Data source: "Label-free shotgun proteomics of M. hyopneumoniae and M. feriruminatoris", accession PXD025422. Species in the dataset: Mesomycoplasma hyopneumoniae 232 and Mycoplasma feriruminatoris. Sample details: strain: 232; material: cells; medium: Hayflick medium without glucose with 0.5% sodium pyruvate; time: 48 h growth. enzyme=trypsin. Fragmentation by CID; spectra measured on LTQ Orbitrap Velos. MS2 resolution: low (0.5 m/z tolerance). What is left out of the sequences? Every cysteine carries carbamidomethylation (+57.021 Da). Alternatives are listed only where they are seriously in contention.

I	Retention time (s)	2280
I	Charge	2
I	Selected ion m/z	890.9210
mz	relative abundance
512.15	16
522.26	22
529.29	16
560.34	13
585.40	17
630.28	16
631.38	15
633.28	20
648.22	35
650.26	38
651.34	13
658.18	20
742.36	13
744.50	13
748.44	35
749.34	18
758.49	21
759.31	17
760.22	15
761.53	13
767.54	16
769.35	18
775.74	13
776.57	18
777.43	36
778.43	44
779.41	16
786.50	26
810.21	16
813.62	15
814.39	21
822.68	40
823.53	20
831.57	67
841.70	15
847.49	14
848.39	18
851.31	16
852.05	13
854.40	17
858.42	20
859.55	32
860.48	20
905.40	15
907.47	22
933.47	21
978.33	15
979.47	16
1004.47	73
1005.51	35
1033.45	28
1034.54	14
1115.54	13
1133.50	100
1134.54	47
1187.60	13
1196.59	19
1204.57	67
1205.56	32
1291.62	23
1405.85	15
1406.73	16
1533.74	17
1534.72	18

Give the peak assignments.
{"648.22": "y6", "777.43": "y7", "848.39": "y8", "905.40": "y9", "1033.45": "y10", "1196.59": "y11", "585.40": "b5", "748.44": "b6", "933.47": "b8", "1004.47": "b9", "1133.50": "b10", "1204.57": "b11", "1291.62": "b12", "1533.74": "b14", "767.54": "b14^2", "831.57": "b15^2", "630.28": "y6-H2O", "858.42": "b7-H2O", "1115.54": "b10-H2O", "1187.60": "b11-NH3", "749.34": "b6+i", "1005.51": "b9+i", "1034.54": "y10+i", "1134.54": "b10+i", "1205.56": "b11+i", "1534.72": "b14+i"}

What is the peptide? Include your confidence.
LIKDDYQGAEASNQQT - 99%

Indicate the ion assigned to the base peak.
m/z 1133.50 is due to b10, that is, the first 10 residues (LIKDDYQGAE), charge 1+.

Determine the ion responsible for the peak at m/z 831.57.
The ion observed at m/z 831.57 is b15^2. It represents the first 15 residues (LIKDDYQGAEASNQQ), charge 2+.

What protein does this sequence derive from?
P146 adhesin like-protein, p97 paralog (p146, Q5ZZM3, Mesomycoplasma hyopneumoniae), residues 1270 to 1285.

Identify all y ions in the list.
y6, y7, y8, y9, y10 and y11.